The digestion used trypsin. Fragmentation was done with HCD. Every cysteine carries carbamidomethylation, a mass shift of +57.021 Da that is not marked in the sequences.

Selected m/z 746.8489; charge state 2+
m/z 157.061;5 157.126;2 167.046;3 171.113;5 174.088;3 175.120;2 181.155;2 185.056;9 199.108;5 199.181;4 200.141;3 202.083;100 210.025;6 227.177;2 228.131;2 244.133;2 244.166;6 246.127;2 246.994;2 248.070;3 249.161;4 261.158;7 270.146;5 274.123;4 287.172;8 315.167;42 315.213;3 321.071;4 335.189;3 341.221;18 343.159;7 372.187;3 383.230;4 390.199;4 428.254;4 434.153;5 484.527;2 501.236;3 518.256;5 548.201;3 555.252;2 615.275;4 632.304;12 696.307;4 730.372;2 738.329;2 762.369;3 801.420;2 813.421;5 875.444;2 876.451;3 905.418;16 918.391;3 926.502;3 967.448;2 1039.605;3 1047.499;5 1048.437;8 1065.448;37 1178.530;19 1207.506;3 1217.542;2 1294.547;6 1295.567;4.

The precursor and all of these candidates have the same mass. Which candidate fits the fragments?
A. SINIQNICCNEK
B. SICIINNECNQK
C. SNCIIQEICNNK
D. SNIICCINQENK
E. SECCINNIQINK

SNIICCINQENK, option D.

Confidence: near certain, 99%
Ions assigned: 174.088 a2; 185.056 b2-NH3; 199.181 int II-CO; 202.083 b2; 227.177 int II; 244.133 y2-NH3; 246.127 int IC-CO; 261.158 y2; 274.123 int IC; 287.172 a3; 315.167 b3; 321.071 int CC; 341.221 int NII; 372.187 y3-H2O; 390.199 y3; 428.254 b4; 434.153 int ICC; 501.236 y4-NH3; 518.256 y4; 548.201 int CCIN; 615.275 y5-NH3; 632.304 y5; 738.329 parent-NH3++; 905.418 y7; 1065.448 y8; 1178.530 y9